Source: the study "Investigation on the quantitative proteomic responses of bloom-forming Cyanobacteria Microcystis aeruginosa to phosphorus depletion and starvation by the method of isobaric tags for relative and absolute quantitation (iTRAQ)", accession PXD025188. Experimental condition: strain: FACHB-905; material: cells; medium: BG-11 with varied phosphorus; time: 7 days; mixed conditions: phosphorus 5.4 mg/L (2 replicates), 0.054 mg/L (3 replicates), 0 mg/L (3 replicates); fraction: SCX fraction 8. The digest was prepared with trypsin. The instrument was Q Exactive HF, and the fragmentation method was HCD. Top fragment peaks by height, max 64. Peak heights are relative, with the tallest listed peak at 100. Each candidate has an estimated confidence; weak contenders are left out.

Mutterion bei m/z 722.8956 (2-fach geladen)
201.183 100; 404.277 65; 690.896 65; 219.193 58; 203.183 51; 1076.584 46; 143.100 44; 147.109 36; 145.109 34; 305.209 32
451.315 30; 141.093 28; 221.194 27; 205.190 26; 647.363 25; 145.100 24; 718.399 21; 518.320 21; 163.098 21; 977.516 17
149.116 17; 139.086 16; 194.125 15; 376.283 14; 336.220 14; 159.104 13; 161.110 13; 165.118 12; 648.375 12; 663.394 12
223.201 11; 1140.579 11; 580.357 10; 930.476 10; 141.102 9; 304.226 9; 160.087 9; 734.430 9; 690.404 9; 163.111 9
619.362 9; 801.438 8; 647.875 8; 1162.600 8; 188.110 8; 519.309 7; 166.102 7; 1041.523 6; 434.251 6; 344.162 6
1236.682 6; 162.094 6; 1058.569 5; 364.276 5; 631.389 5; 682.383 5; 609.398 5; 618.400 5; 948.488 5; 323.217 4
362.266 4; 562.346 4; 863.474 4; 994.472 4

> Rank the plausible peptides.
(itraq8)-VNEAM(ox)EK(itraq8)
Match probability: 99%

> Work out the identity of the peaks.
305.21: intact tag | 376.28: a1 | 404.28: b1 | 451.32: y1 | 518.32: b2 | 562.35: y2-H2O | 580.36: y2 | 619.36: a3 | 647.36: b3 | 663.39: y3-CH4SO | 690.40: a4 | 690.90: prec-CH4SO²⁺ | 718.40: b4 | 734.43: y4-CH4SO | 801.44: b5-CH4SO | 863.47: y5-CH4SO | 930.48: b6-CH4SO | 977.52: y6-CH4SO | 994.47: b6